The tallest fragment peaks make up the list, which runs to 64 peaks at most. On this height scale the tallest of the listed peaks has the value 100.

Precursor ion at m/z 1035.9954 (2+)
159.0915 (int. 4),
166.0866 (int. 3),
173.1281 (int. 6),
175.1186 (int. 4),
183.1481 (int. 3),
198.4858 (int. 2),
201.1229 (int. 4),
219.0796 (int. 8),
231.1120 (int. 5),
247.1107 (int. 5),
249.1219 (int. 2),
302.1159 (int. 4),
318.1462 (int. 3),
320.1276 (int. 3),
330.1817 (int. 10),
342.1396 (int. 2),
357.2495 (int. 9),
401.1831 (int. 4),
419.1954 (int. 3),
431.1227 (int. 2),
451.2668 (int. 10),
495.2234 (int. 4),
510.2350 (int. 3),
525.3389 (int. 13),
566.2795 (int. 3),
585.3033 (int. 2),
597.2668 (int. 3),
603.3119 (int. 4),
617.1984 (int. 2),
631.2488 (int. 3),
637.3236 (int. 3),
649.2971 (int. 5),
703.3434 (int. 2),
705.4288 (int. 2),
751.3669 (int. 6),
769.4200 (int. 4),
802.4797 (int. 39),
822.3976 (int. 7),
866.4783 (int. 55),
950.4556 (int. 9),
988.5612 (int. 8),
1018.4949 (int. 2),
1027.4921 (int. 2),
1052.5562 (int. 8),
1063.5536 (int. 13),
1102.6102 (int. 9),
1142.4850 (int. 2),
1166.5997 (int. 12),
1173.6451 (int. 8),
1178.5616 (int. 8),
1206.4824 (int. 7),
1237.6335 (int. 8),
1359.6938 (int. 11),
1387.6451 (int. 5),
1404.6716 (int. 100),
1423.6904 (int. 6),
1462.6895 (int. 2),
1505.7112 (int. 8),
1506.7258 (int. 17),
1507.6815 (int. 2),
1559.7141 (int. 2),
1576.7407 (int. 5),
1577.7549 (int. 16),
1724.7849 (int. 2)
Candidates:
- FTVM[+15.9949]ATPEDLQANADYIR	0.99
Mods: oxidation on M4
Formula: C90H139N23O31S
Monoisotopic mass: 2069.9728 Da
Intensity explained: 43%
Backbone bonds with an ion: 12 of 17
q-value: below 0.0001
Organism: Sordaria macrospora
Observed mass: 2069.976 Da
Fragment annotation:
ion	m/z
y1	175.1186
b2-H2O	231.1120
b2	249.1219
internal-M[+15.9949]AT-H2O	302.1159
internal-VM[+15.9949]A	318.1462
internal-M[+15.9949]AT	320.1276
b3-H2O	330.1817
internal-TVM[+15.9949]A	419.1954
y3	451.2668
b4	495.2234
y4	566.2795
b6-CH4SO	603.3119
y5	637.3236
b6-H2O	649.2971
y6	751.3669
y7	822.3976
y8	950.4556
prec-NH3(2+)	1027.4921
y9	1063.5536
y10	1178.5616
y12-NH3	1387.6451
y12	1404.6716
b14	1505.7112
y14-NH3	1559.7141
y14	1576.7407
Probably co-isolated: TVEDGM[+15.9949]WANWPPM[+15.9949]PAPIK, 2+, precursor 1036.48. Ions: b2 201.1229, y3 357.2495, y5 525.3389, y7 769.4200, y8 866.4783, y9 1052.5562, y10 1166.5997, b10 1206.4824, y11 1237.6335

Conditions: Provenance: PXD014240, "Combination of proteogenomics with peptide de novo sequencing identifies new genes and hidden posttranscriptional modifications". The biological material was derived from Sordaria macrospora. Recorded for this sample: strain: R19027 (wild type); genotype: wild type; genome: PRJNA391581; material: mycelium; time: 7 days; medium: BMM liquid medium; method: trypsin digestion, pH 8. Proteins were digested with trypsin.